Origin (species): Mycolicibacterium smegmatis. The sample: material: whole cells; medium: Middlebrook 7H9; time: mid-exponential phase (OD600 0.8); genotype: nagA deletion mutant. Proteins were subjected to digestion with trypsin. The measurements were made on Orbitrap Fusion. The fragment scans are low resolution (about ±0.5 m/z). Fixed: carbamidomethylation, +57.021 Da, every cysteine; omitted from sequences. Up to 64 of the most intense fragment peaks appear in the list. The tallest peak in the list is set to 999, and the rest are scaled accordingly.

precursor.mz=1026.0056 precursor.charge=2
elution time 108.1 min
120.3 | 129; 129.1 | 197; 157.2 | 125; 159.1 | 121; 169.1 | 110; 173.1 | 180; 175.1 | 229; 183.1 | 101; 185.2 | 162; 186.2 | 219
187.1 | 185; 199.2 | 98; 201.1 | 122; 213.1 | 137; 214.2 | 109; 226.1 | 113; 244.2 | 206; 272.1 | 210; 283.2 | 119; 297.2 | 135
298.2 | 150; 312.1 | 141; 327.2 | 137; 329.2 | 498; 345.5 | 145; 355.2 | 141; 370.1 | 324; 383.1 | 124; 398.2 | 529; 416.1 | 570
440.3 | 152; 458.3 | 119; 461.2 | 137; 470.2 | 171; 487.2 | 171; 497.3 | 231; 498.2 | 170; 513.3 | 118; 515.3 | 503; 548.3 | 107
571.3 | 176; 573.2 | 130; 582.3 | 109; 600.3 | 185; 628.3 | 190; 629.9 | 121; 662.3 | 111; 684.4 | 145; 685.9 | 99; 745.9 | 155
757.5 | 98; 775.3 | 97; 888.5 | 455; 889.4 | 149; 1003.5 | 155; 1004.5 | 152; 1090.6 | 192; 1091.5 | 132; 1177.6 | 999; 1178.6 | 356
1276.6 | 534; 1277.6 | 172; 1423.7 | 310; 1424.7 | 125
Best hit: N[Deamidated]GAGDVIFVSSDGFLLEGPR
Conf.: firm
Mods: deamidation on N1; Elemental formula: C91H139N23O31; Precursor error: -2.0 ppm; Share of listed intensity explained: 65%; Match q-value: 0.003; Source protein: Aminotransferase class IV (dat, I7GEU9); Position in protein: 168-187; Organism: Mycolicibacterium smegmatis; Measured neutral mass: 2049.997 Da; Order not shown by the fragments: N1-G2, G4-D5, G13-F14
Interpreted peaks: 175.1: y1, 272.1: y2, 329.2: y3, 458.3: y4, 571.3: y5, 684.4: y6, 888.5: y8, 1003.5: y9, 1090.6: y10, 1177.6: y11, 1276.6: y12, 1423.7: y13, 173.1: b2, 244.2: b3, 416.1: b5, 515.3: b6, 628.3: b7, 775.3: b8, 157.2: y1-18, 440.3: y4-18, 226.1: b3-18, 283.2: b4-18, 398.2: b5-18, 497.3: b6-18, 757.5: b8-18, 487.2: a6, 600.3: a7, 889.4: y8 isotope, 1091.5: y10 isotope, 1178.6: y11 isotope, 1277.6: y12 isotope, 1424.7: y13 isotope